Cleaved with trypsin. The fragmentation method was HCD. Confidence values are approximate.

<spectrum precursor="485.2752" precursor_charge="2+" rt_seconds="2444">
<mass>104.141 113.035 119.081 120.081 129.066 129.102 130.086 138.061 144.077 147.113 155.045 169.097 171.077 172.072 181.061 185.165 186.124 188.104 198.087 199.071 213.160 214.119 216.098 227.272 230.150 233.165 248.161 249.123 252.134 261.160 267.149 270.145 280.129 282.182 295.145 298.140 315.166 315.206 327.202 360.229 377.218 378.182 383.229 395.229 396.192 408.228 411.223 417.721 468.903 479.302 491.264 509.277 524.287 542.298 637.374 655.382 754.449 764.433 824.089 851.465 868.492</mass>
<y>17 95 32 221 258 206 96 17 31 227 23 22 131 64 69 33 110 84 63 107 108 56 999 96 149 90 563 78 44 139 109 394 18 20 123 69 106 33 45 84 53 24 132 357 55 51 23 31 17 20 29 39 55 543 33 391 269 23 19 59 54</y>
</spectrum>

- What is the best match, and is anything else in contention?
  - TNVLFFTK (prob. 99%)

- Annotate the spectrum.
  120.081 [immonium F] | 129.102 [y1-H2O] | 130.086 [y1-NH3] | 147.113 [y1] | 185.165 [int(VL-CO)] | 186.124 [int(NV-CO)] | 188.104 [a2] | 198.087 [b2-H2O] | 199.071 [b2-NH3] | 213.160 [int(VL)] | 214.119 [int(NV)] | 216.098 [b2] | 230.150 [y2-H2O] | 233.165 [int(LF-CO)] | 248.161 [y2] | 249.123 [int(FT)] | 261.160 [int(LF)] | 267.149 [int(FF-CO)] | 295.145 [int(FF)] | 298.140 [b3-NH3] | 315.166 [b3] | 327.202 [int(NVL)] | 360.229 [int(VLF)] | 377.218 [y3-H2O] | 378.182 [int(FFT-H2O)] | 395.229 [y3] | 396.192 [int(FFT)] | 408.228 [int(LFF)] | 411.223 [b4-NH3] | 509.277 [int(LFFT)] | 524.287 [y4-H2O] | 542.298 [y4] | 637.374 [y5-H2O] | 655.382 [y5] | 754.449 [y6] | 851.465 [y7-NH3] | 868.492 [y7]

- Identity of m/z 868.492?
  At m/z 868.492 the ion is y7, which denotes the last 7 residues (NVLFFTK), charge 1+.

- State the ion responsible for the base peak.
  m/z 216.098 corresponds to b2, i.e. the first 2 residues (TN), charge 1+.

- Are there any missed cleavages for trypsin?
  Missed cleavages: none.

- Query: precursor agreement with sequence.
  The calculated m/z is 485.2738, so the error is +2.8 ppm.